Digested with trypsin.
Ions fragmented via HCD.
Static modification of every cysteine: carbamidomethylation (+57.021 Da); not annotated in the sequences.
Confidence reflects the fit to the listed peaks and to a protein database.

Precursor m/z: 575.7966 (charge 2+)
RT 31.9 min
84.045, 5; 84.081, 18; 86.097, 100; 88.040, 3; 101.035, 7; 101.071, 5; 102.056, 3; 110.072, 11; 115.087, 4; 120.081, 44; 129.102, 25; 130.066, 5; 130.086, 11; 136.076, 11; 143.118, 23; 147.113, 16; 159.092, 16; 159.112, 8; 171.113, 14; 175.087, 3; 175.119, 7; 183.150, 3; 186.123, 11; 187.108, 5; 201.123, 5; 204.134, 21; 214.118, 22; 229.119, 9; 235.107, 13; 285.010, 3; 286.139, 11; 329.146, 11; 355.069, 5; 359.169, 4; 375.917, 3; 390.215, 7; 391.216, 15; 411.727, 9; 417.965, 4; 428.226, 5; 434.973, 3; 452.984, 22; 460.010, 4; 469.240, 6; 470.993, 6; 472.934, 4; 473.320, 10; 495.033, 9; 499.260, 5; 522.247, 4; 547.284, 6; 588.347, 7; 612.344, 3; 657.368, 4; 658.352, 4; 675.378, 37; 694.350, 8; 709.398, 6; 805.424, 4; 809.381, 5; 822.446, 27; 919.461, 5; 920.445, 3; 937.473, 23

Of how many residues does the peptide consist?
The peptide is 10 residues long.

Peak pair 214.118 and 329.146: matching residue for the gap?
The interval measures 115.028 and matches aspartate (D), residue mass 115.027.

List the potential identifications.
[Carbamyl]-GLDFSDRIGK (0.99)

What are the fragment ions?
84.081 -> immonium K-NH3, 86.097 -> immonium L/I, 88.040 -> immonium D, 101.035 -> b1, 120.081 -> immonium F, 129.102 -> y1-H2O, 130.086 -> y1-NH3, 143.118 -> int. IG-CO, 147.113 -> y1, 171.113 -> int. IG, 186.123 -> a2, 187.108 -> y2-NH3, 201.123 -> int. LD-CO, 204.134 -> y2, 214.118 -> b2, 229.119 -> int. LD, 235.107 -> int. FS, 329.146 -> b3, 359.169 -> int. SDR, 411.727 -> y7 2+, 469.240 -> y8 2+, 473.320 -> y4, 588.347 -> y5, 657.368 -> y6-H2O, 658.352 -> y6-NH3, 675.378 -> y6, 805.424 -> y7-NH3, 822.446 -> y7, 919.461 -> y8-H2O, 920.445 -> y8-NH3, 937.473 -> y8

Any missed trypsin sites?
1, after R7.

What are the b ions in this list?
b1, b2 and b3.

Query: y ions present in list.
y1, y2, y4, y5, y6, y7 and y8.